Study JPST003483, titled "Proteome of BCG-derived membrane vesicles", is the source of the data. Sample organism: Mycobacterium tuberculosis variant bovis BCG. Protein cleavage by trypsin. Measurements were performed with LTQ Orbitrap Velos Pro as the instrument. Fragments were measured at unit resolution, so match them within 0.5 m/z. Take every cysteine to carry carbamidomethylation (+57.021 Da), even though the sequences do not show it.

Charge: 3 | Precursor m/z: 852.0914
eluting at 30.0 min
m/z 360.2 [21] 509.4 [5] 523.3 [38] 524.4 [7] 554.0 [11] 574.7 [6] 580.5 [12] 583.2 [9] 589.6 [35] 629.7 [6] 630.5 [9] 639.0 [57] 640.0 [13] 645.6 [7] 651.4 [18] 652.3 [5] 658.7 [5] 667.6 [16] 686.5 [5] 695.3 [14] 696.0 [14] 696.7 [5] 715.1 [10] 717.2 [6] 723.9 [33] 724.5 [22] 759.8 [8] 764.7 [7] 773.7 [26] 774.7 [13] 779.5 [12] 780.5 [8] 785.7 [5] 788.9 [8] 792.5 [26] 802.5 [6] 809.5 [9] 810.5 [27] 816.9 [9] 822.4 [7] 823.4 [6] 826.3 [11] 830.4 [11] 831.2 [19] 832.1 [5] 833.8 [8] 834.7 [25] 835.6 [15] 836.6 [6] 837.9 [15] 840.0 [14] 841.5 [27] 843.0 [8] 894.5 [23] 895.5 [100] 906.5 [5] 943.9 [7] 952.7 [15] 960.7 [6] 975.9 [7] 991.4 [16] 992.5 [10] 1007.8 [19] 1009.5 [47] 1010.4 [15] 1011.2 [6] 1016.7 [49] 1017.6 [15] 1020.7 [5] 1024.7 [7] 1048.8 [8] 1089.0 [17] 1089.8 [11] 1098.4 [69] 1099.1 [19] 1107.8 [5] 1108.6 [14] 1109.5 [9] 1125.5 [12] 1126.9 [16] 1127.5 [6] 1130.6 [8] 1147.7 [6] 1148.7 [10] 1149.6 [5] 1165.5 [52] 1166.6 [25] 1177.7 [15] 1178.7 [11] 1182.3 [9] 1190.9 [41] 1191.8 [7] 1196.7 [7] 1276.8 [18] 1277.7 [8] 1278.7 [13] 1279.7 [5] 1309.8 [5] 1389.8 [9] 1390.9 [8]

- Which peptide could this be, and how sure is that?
  TLATHPDVAEAAVIGVDDQQYGQR
ID confidence: 99%

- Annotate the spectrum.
  - 360.2: y3
- 523.3: y4
- 554.0: b11++
- 580.5: b12-H2O++
- 589.6: b12++
- 639.0: b13++
- 651.4: y5
- 652.3: y5 iso1
- 686.5: b14-H2O++
- 695.3: b14++
- 715.1: b15-H2O++
- 723.9: b15++
- 773.7: b16++
- 779.5: y6
- 780.5: y6 iso1
- 831.2: b17++
- 894.5: y7
- 906.5: b9
- 952.7: b19++
- 991.4: y8-H2O
- 992.5: y8-H2O iso1
- 1009.5: y8
- 1010.4: y8 iso1
- 1016.7: b20++
- 1098.4: b21++
- 1108.6: y9
- 1109.5: y9 iso1
- 1165.5: y10
- 1166.6: y10 iso1
- 1177.7: b12
- 1178.7: b12 iso1
- 1190.9: b23++
- 1276.8: b13
- 1277.7: b13 iso1
- 1278.7: y11
- 1279.7: y11 iso1
- 1389.8: b14
- 1390.9: b14 iso1

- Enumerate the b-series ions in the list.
  b9, b11, b12, b13, b14, b15, b16, b17, b19, b20, b21 and b23.

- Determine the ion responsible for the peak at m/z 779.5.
  The peak at m/z 779.5 is y6: the last 6 residues (QQYGQR), charge 1+.